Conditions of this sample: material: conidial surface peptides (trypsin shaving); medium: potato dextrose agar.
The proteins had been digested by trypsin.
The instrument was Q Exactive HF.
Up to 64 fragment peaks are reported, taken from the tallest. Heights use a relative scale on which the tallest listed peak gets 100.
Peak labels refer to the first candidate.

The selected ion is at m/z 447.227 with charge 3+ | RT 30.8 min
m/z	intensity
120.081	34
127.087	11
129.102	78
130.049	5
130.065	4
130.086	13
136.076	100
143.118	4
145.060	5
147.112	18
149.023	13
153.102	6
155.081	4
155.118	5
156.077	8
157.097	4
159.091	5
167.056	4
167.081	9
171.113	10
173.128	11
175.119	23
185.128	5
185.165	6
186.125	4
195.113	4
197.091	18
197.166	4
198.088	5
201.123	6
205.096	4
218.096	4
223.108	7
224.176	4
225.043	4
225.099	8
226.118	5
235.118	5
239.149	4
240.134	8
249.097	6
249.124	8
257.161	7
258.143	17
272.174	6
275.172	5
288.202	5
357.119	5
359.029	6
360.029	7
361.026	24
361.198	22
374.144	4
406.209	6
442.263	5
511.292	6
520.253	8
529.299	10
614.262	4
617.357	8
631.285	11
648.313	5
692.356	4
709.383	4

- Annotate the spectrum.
  y1 +K at 147.112, y2 +Q at 275.172, y3 +M at 406.209, y4 +N at 520.253, y5 +Q at 648.313, b4 at 442.263, b5 +S at 529.299, b6 +Y at 692.356, y1-H2O at 129.102, y1-NH3 at 130.086, y2-H2O at 257.161, y2-NH3 at 258.143, y5-NH3 at 631.285, b2-H2O at 224.176, b5-H2O at 511.292, imm(Y) at 136.076

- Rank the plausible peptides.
  KLAESYQNMQK
Estimated probability: 99%
Close rivals: none